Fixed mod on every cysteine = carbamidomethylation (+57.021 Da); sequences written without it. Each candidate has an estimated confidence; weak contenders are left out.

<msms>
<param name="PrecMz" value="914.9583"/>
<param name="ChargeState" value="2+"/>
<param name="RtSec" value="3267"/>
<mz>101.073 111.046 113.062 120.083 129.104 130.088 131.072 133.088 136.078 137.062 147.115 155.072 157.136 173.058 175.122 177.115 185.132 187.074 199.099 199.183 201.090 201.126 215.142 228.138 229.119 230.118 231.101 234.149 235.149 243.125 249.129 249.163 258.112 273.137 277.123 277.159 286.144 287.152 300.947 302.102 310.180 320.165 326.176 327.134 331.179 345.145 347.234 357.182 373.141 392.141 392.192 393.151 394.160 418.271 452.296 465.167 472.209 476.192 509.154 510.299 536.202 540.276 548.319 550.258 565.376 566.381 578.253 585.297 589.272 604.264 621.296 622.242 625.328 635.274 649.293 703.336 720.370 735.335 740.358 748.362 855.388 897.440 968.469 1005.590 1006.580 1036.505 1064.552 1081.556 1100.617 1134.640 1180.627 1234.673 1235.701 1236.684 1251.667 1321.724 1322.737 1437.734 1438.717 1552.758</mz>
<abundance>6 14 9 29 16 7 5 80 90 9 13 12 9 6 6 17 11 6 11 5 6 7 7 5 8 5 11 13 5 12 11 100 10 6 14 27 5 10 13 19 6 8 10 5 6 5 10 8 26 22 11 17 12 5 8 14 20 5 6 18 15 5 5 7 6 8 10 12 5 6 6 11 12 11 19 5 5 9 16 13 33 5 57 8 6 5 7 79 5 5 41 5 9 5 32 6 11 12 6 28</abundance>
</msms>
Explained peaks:
| m/z | ion |
|---|---|
| 147.115 | y1 |
| 234.149 | y2 |
| 347.234 | y3 |
| 510.299 | y4 |
| 625.328 | y5 |
| 740.358 | y6 |
| 855.388 | y7 |
| 968.469 | y8 |
| 1081.556 | y9 |
| 1180.627 | y10 |
| 1251.667 | y11 |
| 1437.734 | y13 |
| 1552.758 | y14 |
| 277.159 | b2 |
| 578.253 | b5 |
| 649.293 | b6 |
| 748.362 | b7 |
| 129.104 | y1-H2O |
| 130.088 | y1-NH3 |
| 249.163 | a2 |
| 550.258 | a5 |
| 621.296 | a6 |
| 720.370 | a7 |
| 173.058 | internal-DG |
| 187.074 | internal-GE |
| 201.090 | internal-EA |
| 201.126 | internal-LS |
| 258.112 | internal-GEA |
| 286.144 | internal-IDG |
| 302.102 | internal-DGE |
| 357.182 | internal-GEAV |
| 373.141 | internal-DGEA |
| 136.078 | immonium Y |
Ranked matches:
1. YIDGEAVIIDDDYLSK, 99%
Mods: none; Molecular formula: C82H125N17O30; Mass error: +13.2 ppm; Intensity explained: 53%; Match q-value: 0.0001; Organism: Brochothrix thermosphacta; Precursor neutral mass: 1827.902 Da

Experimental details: The protein sample was treated with trypsin for digestion. Recorded with HCD fragmentation (instrument: Q Exactive HF-X).